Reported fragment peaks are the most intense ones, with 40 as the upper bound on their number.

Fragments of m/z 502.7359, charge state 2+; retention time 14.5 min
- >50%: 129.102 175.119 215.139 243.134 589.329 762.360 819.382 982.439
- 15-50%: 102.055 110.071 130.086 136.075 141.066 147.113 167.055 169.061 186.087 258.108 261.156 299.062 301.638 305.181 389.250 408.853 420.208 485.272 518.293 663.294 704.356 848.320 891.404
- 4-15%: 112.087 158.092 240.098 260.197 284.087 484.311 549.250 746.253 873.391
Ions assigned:
ion	m/z
y1 +R	175.119
y3 +TL	389.250
y4 +E	518.293
y5 +A	589.329
y6 +D	704.356
y7 +D	819.382
b2 +AN	186.087
b2-17	169.061
b3-17	284.087
a2	158.092
imm. E	102.055
imm. R-17	112.087
Top candidate: ANDDAETLR
Confidence: 0.99
Error: +0.2 ppm | Matched intensity: 28% | Bond coverage: 6 of 8 | Protein: Annexin (anxa5.S, Q6GR36) | Residues: 19-27 | Species: Xenopus laevis | Order taken from the database: A1-N2, T7-L8

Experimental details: The analysed material came from Xenopus laevis. Proteolytic enzyme: trypsin. Instrument: Q Exactive HF-X, HCD.